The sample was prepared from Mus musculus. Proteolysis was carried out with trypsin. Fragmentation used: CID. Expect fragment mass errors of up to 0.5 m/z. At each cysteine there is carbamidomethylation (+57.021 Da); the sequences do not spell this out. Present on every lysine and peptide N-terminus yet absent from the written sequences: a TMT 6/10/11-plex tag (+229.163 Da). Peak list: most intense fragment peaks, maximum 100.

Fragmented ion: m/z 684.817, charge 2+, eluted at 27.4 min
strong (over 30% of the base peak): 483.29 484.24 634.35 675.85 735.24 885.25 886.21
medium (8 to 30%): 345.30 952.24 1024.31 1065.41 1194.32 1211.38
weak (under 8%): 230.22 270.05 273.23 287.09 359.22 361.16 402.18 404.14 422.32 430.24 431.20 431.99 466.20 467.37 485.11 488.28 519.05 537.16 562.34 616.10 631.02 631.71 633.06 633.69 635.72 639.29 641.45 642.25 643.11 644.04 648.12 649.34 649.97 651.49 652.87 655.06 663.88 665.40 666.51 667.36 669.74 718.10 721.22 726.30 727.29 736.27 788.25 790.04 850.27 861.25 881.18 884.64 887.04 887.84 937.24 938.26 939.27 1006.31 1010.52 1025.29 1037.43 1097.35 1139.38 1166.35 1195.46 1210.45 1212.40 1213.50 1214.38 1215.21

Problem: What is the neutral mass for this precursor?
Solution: 1367.619 Da, calculated as (m/z − 1.00728) × 2.

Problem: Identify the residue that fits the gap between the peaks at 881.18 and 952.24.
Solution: The peaks are 71.06 apart, matching alanine (A) with residue mass 71.04.

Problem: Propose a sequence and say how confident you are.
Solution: DSSDSCAIER (near certain)

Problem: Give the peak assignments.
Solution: 634.35 is b4, 735.24 is y6, 675.85 is parent-H2O++, 1194.32 is b9, 1024.31 is y9, 952.24 is b7, 1065.41 is b8, 345.30 is b1, 431.99 is b2, 937.24 is y8, 736.27 is y6 13C, 881.18 is b6, 850.27 is y7, 1195.46 is b9 13C, 1025.29 is y9 13C, 616.10 is b4-H2O, 938.26 is y8 13C

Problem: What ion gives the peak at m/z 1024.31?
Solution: mz=1024.31; ion=y9; description=the last 9 residues (SSDSCAIER), charge 1+

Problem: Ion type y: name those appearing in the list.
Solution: y6, y7, y8 and y9.

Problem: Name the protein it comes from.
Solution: TGF-beta-activated kinase 1 and MAP3K7-binding protein 3 (Tab3, Q571K4), residues 634 to 643.

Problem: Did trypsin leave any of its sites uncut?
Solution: None present.